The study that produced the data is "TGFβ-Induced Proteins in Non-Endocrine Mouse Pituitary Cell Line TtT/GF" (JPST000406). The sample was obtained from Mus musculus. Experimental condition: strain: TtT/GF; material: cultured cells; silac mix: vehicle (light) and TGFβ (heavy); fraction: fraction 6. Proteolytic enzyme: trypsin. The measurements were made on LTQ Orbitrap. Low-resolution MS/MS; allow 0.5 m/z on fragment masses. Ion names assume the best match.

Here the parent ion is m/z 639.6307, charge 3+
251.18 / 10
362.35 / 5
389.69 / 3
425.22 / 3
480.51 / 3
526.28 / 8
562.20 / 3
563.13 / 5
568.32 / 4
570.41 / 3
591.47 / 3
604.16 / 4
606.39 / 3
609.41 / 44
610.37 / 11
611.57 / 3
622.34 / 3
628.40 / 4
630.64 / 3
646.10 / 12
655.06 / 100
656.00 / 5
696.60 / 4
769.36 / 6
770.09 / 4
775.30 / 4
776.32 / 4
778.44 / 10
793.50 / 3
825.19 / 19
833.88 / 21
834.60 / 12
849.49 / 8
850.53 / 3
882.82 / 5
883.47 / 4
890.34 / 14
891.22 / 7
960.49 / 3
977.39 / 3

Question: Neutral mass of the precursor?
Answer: Neutral mass: 1915.870 Da; formula: (m/z − 1.00728) × 3.

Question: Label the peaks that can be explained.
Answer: [(526.28, "y5+"), (778.44, "y7+ +HD"), (849.49, "y8+ +A"), (977.39, "y9+ +Q"), (606.39, "y11++ +SF"), (655.06, "y12++ +P"), (769.36, "y14++ +ND"), (833.88, "y15++ +E"), (890.34, "y16++ +L"), (251.18, "b2+ +HL"), (609.41, "b5+ +END"), (793.50, "b7+ +PS"), (570.41, "b10++ +FQA"), (696.60, "b12++ +HD"), (960.49, "y9-NH3+"), (646.10, "y12-H2O++"), (825.19, "y15-H2O++"), (775.30, "b7-H2O+"), (610.37, "b5+ isotope"), (850.53, "y8+ isotope")]

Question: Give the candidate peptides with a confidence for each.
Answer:
  HLENDPSFQAHDTSGQK[Label:13C(6)], 99%

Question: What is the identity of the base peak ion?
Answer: m/z 655.06 is y12++: the last 12 residues (PSFQAHDTSGQK), charge 2+.

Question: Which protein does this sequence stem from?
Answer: E3 SUMO-protein ligase RanBP2 (Ranbp2, Q9ERU9), residues 1752 to 1768.